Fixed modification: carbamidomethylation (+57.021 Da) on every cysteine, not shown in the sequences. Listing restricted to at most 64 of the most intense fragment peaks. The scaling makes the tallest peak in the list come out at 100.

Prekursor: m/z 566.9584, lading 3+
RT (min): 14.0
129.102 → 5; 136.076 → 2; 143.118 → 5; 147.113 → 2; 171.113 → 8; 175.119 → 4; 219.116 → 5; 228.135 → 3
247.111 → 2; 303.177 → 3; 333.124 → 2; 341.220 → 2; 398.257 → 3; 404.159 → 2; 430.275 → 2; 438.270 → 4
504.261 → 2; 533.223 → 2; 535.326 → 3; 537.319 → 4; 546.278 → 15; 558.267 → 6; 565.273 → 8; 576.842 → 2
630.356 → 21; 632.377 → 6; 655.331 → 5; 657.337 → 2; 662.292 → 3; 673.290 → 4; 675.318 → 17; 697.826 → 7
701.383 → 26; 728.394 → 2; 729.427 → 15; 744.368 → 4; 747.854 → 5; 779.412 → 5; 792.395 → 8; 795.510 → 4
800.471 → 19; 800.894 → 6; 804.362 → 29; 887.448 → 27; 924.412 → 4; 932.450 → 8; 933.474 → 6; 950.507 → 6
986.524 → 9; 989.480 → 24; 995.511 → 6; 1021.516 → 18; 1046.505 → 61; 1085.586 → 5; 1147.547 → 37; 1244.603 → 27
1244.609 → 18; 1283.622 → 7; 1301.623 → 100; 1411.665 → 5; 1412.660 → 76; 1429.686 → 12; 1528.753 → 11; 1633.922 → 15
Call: VAVQGPTGGKEEGWGAR (confidence 99%)
Modified residues: none
Formula: C73H115N23O24
Error: +2.8 ppm
Bonds covered: 13 of 16
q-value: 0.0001
Source protein: AIG1-type G domain-containing protein (CHLRE_17g734300v5, A0A2K3CR90)
Stretches of unproven order: V1-A2, G13-W14, G15-A16
Peak labels:
  143.118 a2
  171.113 b2
  175.119 y1
  228.135 internal VQ
  303.177 y3
  504.261 b11-NH3²⁺
  546.278 y5
  565.273 y11-H2O²⁺
  675.318 y6
  804.362 y7
  932.450 y8
  989.480 y9
  1046.505 y10
  1147.547 y11
  1244.603 y12
  1283.622 y13-H2O
  1301.623 y13
  1411.665 y14-H2O
  1412.660 y14-NH3
  1429.686 y14
  1528.753 y15

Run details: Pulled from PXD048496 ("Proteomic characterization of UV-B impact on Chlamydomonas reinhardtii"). Origin (species): Chlamydomonas reinhardtii. Experimental condition: material: cells, membrane-enriched pellet; treatment: UV-B; time: 16 h; medium: High Salt Medium. The proteins underwent trypsin digestion. Analysis was carried out on Q Exactive HF.